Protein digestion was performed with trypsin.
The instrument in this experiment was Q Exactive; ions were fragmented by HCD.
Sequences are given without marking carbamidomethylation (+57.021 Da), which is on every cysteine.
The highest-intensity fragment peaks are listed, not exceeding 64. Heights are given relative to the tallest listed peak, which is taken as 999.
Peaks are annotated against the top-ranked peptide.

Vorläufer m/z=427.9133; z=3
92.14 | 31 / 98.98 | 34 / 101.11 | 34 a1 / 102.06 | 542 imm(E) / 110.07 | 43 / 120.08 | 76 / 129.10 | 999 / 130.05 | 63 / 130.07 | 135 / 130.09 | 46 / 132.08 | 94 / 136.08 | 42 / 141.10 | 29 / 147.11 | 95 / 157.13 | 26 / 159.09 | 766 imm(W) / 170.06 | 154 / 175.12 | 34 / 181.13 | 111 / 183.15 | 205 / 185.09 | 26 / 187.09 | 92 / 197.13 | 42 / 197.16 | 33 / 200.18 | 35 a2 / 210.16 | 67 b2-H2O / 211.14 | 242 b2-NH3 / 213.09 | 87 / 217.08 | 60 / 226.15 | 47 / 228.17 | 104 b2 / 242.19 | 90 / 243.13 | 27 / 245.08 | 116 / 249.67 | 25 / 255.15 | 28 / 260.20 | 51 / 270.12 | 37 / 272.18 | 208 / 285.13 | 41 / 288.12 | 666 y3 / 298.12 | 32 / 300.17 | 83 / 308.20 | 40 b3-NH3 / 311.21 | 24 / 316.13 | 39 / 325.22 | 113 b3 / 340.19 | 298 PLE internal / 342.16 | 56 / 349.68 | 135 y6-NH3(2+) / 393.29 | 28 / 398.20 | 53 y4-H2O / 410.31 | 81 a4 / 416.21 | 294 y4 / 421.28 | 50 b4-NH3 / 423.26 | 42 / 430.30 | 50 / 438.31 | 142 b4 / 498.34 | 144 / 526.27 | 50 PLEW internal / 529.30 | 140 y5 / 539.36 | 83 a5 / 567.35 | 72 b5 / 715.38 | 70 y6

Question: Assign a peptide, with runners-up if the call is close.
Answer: KVPLEWIKPDG (confidence 99%)